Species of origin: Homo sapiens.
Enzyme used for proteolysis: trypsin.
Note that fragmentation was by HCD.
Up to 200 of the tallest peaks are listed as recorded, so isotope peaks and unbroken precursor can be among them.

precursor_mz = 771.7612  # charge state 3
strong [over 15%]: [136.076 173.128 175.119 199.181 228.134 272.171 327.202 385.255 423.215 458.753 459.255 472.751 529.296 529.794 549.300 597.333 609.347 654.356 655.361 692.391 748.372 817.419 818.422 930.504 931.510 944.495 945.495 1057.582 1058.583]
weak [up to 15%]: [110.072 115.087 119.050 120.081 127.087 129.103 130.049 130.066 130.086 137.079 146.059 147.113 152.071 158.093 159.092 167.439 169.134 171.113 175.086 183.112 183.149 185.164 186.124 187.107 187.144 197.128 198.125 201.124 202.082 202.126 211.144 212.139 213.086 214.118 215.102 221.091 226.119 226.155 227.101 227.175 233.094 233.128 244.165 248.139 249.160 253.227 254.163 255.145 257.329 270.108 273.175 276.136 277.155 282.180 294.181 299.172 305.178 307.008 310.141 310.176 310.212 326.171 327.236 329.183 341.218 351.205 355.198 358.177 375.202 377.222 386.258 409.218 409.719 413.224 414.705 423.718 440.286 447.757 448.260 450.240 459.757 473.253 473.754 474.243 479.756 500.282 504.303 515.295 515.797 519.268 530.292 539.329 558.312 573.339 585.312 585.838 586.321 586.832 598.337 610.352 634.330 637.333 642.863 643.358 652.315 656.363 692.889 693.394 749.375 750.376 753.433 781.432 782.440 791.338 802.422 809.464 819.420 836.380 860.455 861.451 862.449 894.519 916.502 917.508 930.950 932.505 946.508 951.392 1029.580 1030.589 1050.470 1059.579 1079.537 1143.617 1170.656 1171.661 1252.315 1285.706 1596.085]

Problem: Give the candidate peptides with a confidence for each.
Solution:
* YGGLRSNPVILNVLYGPDLPR: 0.99

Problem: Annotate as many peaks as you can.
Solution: y1 at 175.119 | y2 at 272.171 | y3 at 385.255 | y4 at 500.282 | y5 at 597.333 | y5++ at 299.172 | y6 at 654.356 | y7 at 817.419 | y7++ at 409.218 | y8 at 930.504 | y9 at 1029.580 | y9++ at 515.295 | y10 at 1143.617 | b2 at 221.091 | b6 at 634.330 | b7 at 748.372 | b8++ at 423.215 | b9 at 944.495 | b9++ at 472.751 | b10 at 1057.582 | b10++ at 529.296 | b11 at 1170.656 | b11++ at 585.838 | b12++ at 642.863 | b13++ at 692.391 | y1-NH3 at 158.093 | y2-H2O at 254.163 | y2-NH3 at 255.145 | y6-NH3 at 637.333 | b8-NH3++ at 414.705 | a9 at 916.502 | int. PV-CO at 169.134 | int. GL at 171.113 | int. LP-CO at 183.149 | int. NV-CO at 186.124 | int. PV at 197.128 | int. IL-CO at 199.181 | int. SN at 202.082 | int. LP at 211.144 | int. PD at 213.086 | int. NV at 214.118 | int. IL at 227.175 | int. LN at 228.134 | int. LY-CO at 249.160 | int. GPD at 270.108 | int. LY at 277.155 | int. PVI at 310.212 | int. PDL at 326.171 | int. LNV at 327.202 | int. ILN at 341.218 | int. VILN at 440.286 | Y immonium at 136.076 | Y immonium isotope at 137.079 | y2 isotope at 273.175 | y3 isotope at 386.258 | y7++ isotope at 409.719 | b8++ isotope at 423.718 | b9++ isotope at 473.253 | b9++ 2nd isotope at 473.754 | y9++ isotope at 515.797 | b10++ isotope at 529.794 | b10++ 2nd isotope at 530.292 | y5 isotope at 598.337 | b12++ isotope at 643.358 | y6 isotope at 655.361 | y6 2nd isotope at 656.363 | b13++ isotope at 692.889 | b13++ 2nd isotope at 693.394 | b7 isotope at 749.375 | b7 2nd isotope at 750.376 | y7 isotope at 818.422 | y7 2nd isotope at 819.420 | a9 isotope at 917.508 | y8 isotope at 931.510 | b9 isotope at 945.495 | y9 isotope at 1030.589 | b10 isotope at 1058.583 | b10 2nd isotope at 1059.579 | b11 isotope at 1171.661